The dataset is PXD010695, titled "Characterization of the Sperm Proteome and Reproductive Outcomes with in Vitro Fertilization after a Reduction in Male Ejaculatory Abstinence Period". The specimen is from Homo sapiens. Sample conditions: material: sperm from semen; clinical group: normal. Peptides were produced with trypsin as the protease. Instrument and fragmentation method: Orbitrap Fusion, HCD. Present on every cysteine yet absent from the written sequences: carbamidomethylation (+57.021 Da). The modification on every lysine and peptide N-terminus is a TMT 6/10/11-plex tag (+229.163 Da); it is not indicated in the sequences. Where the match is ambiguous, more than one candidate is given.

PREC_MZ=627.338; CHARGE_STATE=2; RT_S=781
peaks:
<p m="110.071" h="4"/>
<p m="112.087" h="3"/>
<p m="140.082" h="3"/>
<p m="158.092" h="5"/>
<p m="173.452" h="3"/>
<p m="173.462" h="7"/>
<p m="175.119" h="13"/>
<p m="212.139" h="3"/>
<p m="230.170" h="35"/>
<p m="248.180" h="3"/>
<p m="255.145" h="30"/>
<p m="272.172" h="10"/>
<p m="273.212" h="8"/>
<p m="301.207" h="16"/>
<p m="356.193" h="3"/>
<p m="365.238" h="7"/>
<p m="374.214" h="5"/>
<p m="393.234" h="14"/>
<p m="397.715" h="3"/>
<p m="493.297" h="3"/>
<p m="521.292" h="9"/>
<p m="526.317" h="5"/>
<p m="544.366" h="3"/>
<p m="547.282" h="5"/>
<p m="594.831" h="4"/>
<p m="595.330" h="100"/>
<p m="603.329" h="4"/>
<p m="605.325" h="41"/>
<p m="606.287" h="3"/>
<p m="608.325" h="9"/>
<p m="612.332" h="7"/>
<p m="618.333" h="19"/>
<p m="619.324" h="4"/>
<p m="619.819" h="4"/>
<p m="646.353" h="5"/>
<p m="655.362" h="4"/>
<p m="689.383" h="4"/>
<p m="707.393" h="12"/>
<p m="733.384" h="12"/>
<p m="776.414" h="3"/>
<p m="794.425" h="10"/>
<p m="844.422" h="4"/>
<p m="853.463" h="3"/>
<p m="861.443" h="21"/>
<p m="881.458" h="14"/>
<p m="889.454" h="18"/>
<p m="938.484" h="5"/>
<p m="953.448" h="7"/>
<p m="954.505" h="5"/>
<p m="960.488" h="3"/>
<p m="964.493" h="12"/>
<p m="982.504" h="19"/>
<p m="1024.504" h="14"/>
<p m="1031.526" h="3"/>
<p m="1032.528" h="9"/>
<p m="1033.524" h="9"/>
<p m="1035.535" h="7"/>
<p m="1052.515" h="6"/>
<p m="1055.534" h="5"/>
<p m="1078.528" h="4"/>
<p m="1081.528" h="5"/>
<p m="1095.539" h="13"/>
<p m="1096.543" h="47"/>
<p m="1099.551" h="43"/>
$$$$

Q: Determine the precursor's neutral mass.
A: 1252.661 Da = 2 × (m/z − 1.00728).

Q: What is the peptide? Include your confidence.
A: YQSVSSTPR [99%]

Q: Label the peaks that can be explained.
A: 112.09 = imm R-NH3, 158.09 = y1-NH3+, 175.12 = y1+, 230.17 = tag ion, 255.15 = y2-NH3+, 272.17 = y2+, 356.19 = y3-NH3+, 365.24 = a1+, 393.23 = b1+, 493.30 = a2+, 521.29 = b2+, 547.28 = y5+, 608.33 = b3+, 618.33 = parent-H2O++, 646.35 = y6+, 689.38 = b4-H2O+, 707.39 = b4+, 733.38 = y7+, 776.41 = b5-H2O+, 794.43 = b5+, 844.42 = y8-NH3+, 853.46 = a6+, 861.44 = y8+, 881.46 = b6+, 954.51 = a7+, 964.49 = b7-H2O+, 982.50 = b7+